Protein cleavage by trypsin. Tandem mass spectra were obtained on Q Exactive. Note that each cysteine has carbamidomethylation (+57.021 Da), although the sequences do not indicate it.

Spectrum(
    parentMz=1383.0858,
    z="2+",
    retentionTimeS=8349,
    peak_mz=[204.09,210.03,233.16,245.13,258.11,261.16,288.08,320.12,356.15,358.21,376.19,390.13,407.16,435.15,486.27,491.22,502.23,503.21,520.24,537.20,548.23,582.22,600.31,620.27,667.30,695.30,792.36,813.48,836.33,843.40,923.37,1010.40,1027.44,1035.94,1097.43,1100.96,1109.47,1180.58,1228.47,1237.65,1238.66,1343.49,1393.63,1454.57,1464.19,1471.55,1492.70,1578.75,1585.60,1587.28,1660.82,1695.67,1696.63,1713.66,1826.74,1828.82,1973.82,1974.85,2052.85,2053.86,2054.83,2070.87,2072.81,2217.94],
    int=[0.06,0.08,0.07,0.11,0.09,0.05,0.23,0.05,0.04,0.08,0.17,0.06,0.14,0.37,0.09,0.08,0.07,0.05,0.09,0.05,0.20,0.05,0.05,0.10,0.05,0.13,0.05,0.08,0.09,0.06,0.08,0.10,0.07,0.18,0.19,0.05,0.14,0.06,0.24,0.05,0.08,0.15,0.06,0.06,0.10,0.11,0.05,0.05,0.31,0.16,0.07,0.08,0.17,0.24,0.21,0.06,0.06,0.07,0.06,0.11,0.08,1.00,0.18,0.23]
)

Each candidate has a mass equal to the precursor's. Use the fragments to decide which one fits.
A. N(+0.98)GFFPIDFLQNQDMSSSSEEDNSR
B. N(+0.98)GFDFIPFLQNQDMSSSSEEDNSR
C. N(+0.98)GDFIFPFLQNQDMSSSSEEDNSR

C
Series b and y, matched ions: 17 for A, 22 for B and 24 for C.

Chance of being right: 0.98
Interpreted peaks:
2070.87 → y18
435.15 → b4
1585.60 → y14
1713.66 → y15
1228.47 → y11
2217.94 → y19
288.08 → b3
1826.74 → y16
548.23 → b5
1097.43 → y10
1035.94 → y18^2
376.19 → y3
1696.63 → y15-NH3
1343.49 → y12
407.16 → a4
1109.47 → y19^2
695.30 → b6
1471.55 → y13
2053.86 → y18-NH3
245.13 → y2-NH3
1010.40 → y9
620.27 → y5
486.27 → int PFLQ
520.24 → a5
836.33 → y7
491.22 → y4
1695.67 → y15-H2O
923.37 → y8
358.21 → int IFP
233.16 → int FI-CO
1027.44 → y18-NH3^2
1973.82 → y17
1180.58 → b10
2052.85 → y18-H2O
261.16 → int FI
792.36 → b7
320.12 → int GDF
667.30 → a6
1100.96 → y19-NH3^2